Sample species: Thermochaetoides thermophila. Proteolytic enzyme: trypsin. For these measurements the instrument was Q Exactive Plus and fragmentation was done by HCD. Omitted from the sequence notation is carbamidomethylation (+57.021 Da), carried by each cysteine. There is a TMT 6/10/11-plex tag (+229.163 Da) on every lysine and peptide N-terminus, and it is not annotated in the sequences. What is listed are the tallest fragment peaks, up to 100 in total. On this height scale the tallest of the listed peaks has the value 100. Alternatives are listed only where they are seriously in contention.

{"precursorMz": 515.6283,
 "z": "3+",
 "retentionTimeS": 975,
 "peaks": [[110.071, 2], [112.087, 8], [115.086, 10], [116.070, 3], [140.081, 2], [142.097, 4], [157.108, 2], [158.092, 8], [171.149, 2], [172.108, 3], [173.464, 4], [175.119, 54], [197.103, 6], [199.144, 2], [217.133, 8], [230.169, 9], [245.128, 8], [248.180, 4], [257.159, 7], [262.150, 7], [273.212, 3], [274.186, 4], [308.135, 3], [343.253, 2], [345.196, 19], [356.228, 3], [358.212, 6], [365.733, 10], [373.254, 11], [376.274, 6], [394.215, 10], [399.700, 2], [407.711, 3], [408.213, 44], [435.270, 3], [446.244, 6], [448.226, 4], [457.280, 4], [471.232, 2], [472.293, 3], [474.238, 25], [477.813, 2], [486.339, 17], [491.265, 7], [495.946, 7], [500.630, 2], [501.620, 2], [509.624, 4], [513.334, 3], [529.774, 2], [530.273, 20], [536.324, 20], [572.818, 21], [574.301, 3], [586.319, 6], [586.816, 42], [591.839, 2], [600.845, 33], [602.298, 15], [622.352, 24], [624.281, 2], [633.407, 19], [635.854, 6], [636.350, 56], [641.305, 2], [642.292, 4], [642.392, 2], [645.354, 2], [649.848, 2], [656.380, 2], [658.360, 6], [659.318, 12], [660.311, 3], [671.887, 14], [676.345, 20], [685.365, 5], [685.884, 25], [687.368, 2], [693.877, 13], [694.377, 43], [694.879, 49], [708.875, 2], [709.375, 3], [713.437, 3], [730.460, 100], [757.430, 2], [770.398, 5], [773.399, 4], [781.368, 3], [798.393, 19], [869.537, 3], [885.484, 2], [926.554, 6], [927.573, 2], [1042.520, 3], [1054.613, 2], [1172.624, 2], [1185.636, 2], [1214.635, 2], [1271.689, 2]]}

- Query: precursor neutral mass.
  The value is 1543.863 Da, the product of (m/z − 1.00728) and 3.

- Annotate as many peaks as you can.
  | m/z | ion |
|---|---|
| 175.12 | y_1 |
| 274.19 | y_2 |
| 373.25 | y_3 |
| 486.34 | y_4 |
| 633.41 | y_5 |
| 730.46 | y_6 |
| 365.73 | y_6²⁺ |
| 472.29 | y_8²⁺ |
| 536.32 | y_9²⁺ |
| 600.85 | y_10²⁺ |
| 345.20 | b_1 |
| 474.24 | b_2 |
| 602.30 | b_3 |
| 659.32 | b_4 |
| 408.21 | b_5²⁺ |
| 530.27 | b_7²⁺ |
| 1172.62 | b_8 |
| 586.82 | b_8²⁺ |
| 1271.69 | b_9 |
| 636.35 | b_9²⁺ |
| 685.88 | b_10²⁺ |
| 157.11 | y_1-H2O |
| 158.09 | y_1-NH3 |
| 257.16 | y_2-NH3 |
| 356.23 | y_3-NH3 |
| 713.44 | y_6-NH3 |
| 869.54 | y_7-NH3 |
| 435.27 | y_7-NH3²⁺ |
| 926.55 | y_8-NH3 |
| 1054.61 | y_9-NH3 |
| 591.84 | y_10-H2O²⁺ |
| 641.31 | b_4-H2O |
| 642.29 | b_4-NH3 |
| 798.39 | b_5-NH3 |
| 399.70 | b_5-NH3²⁺ |
| 448.23 | b_6-NH3²⁺ |
| 1042.52 | b_7-NH3 |
| 446.24 | a_2 |
| 574.30 | a_3 |
| 509.62 | parent-H2O³⁺ |
| 171.15 | internal VV-CO |
| 199.14 | internal VV |
| 217.13 | internal PF-CO |
| 245.13 | internal PF |
| 358.21 | internal PFI |
| 457.28 | internal PFIV |
| 471.23 | internal EQGR |
| 112.09 | imm(R-NH3) |
| 230.17 | whole tag |

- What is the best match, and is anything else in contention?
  {"DEQGRPFIVVR": 0.99}

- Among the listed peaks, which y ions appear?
  y1, y2, y3, y4, y5, y6, y8, y9 and y10.

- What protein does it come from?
  T-complex protein 1 subunit epsilon (CTHT_0044220, G0S918, Chaetomium thermophilum), residues 16 to 26.

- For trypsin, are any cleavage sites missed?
  There are none.

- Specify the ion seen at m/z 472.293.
  The annotation at m/z 472.293 is y_8²⁺, which stands for the last 8 residues (GRPFIVVR), charge 2+.